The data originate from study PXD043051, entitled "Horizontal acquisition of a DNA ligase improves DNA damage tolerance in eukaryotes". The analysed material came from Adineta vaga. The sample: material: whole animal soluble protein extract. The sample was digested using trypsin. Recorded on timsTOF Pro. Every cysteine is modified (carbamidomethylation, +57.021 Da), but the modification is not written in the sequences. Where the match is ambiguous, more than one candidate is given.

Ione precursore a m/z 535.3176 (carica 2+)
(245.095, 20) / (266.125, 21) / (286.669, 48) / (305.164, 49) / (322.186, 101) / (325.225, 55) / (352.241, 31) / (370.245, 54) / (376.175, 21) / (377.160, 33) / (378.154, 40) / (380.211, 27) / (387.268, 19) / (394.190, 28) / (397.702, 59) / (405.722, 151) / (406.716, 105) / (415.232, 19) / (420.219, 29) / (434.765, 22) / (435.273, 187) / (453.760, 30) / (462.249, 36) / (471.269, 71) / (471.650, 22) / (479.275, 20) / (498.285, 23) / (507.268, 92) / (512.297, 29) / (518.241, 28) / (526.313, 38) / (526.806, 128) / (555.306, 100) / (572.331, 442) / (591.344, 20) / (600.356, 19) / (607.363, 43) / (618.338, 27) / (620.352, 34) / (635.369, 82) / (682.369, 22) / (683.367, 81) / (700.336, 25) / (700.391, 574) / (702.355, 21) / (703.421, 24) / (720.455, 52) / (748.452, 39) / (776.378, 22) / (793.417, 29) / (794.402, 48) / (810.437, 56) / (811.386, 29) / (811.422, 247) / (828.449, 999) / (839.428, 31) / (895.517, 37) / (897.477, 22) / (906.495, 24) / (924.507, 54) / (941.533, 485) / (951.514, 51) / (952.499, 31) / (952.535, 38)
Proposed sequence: KIQQHLFR
Certainty: 99%
Other contenders: none in contention
Modifications: none
Molecular formula: C49H80N16O11
Calculated mass: 1068.6192 Da
Share of listed intensity explained: 74%
Backbone bonds with an ion: 7 of 7
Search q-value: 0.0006
Residues the ladder does not order: none
Fragment annotation: 322.19 y_2 | 435.27 y_3 | 572.33 y_4 | 286.67 y_4(2+) | 700.39 y_5 | 828.45 y_6 | 941.53 y_7 | 471.27 y_7(2+) | 370.25 b_3 | 635.37 b_5 | 748.45 b_6 | 895.52 b_7 | 305.16 y_2-NH3 | 555.31 y_4-NH3 | 683.37 y_5-NH3 | 811.42 y_6-NH3 | 924.51 y_7-NH3 | 618.34 b_5-NH3 | 720.46 a_6 | 526.31 p-H2O(2+) | 526.81 p-NH3(2+) | 266.13 QH internal | 507.27 IQQH internal